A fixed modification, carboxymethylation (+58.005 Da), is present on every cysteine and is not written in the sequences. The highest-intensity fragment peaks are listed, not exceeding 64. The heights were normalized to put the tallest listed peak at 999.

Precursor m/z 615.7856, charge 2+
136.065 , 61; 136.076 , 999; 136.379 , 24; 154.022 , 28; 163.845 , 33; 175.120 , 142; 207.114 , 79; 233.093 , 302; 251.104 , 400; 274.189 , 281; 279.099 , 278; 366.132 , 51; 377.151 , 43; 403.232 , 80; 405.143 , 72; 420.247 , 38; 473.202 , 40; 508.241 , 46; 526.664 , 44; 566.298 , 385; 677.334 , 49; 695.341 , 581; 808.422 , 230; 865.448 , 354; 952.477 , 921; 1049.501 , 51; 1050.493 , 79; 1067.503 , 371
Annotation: 175.12 (y1 +R) | 274.19 (y2 +V) | 403.23 (y3 +E) | 566.30 (y4 +Y) | 695.34 (y5 +E) | 808.42 (y6 +L) | 865.45 (y7 +G) | 952.48 (y8 +S) | 1067.50 (y9 +D) | 279.10 (b2 +YD) | 366.13 (b3 +S) | 677.33 (y5-H2O) | 1049.50 (y9-H2O) | 405.14 (b4-H2O) | 251.10 (a2) | 136.08 (imm(Y))
Peptide: YDSGLEYEVR
Estimated probability: 99%
Modifications: none
Chemical formula: C54H79N13O20
Calculated monoisotopic mass: 1229.5564 Da
Precursor error: +0.2 ppm
Share of listed intensity explained: 87%
Bonds covered: 9 of 9
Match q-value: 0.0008
Protein match: Transgelin (MEDL_50287, A0A8S3UAI8)
Position in protein: 50-59
Species: Mytilus edulis
Observed mass: 1229.557 Da
Residues the ladder does not order: none

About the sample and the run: Taxon: Mytilus edulis. The protease used was trypsin. Instrument | Orbitrap Fusion.